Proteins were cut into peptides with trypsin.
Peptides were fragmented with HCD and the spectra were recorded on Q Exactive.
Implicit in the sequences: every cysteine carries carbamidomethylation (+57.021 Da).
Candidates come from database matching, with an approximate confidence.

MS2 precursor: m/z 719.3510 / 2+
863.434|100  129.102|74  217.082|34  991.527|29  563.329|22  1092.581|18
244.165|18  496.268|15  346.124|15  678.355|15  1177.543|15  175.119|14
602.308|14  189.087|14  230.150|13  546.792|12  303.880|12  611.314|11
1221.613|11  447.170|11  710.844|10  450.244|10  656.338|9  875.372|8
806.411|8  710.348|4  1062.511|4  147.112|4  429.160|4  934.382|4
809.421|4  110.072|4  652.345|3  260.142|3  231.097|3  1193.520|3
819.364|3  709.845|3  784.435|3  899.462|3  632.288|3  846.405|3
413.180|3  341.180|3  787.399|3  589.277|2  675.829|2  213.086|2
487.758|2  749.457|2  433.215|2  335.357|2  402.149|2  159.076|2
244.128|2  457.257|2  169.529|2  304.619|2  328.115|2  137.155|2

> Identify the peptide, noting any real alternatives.
SEETKGQDIFQR (prob. 0.99)

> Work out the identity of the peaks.
mz,ion
863.434,y7+
217.082,b2+
991.527,y8+
563.329,y4+
1092.581,y9+
496.268,y8++
346.124,b3+
678.355,y5+
175.119,y1+
602.308,y10-H2O++
189.087,a2+
230.150,int(TK)
546.792,y9++
611.314,y10++
1221.613,y10+
447.170,b4+
710.844,parent-NH3++
450.244,y3+
875.372,b8+
806.411,y6+
710.348,parent-H2O++
429.160,b4-H2O+
231.097,int(ET)
632.288,b6+
846.405,y7-NH3+
675.829,y11++
213.086,int(ET-H2O)
487.758,y8-NH3++
433.215,y3-NH3+
328.115,b3-H2O+

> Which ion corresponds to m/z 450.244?
That peak, m/z 450.244, is y3+: the last 3 residues (FQR), charge 1+.